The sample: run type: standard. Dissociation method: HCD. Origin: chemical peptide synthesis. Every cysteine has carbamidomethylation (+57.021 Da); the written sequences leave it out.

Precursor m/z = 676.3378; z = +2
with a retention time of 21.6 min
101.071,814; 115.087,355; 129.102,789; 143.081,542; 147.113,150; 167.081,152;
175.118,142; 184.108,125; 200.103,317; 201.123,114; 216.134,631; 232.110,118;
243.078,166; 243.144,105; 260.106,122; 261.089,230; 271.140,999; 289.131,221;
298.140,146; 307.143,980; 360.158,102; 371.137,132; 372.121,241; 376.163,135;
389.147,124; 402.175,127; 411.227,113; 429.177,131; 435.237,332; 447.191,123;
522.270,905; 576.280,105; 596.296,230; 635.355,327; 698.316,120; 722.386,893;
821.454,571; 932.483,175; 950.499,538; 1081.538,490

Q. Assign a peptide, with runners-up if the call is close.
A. AAQMEVSISKCK (confidence 99%)

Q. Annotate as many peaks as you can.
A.
mz,ion
101.071,Q immonium
115.087,a2
129.102,y1-H2O
143.081,b2
147.113,y1
200.103,int(AQ)
201.123,int(SI)
216.134,int(SK)
232.110,int(QM-CO)
243.078,int(ME-H2O)
243.144,a3
260.106,int(QM)
261.089,int(ME)
271.140,b3
289.131,y2-H2O
307.143,y2
360.158,int(MEV)
371.137,int(QME-H2O)
376.163,int(SKC)
389.147,int(QME)
411.227,y7++
435.237,y3
447.191,int(MEVS)
522.270,y4
596.296,y10-H2O++
635.355,y5
722.386,y6
821.454,y7
932.483,y8-H2O
950.499,y8
1081.538,y9

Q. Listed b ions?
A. b2 and b3.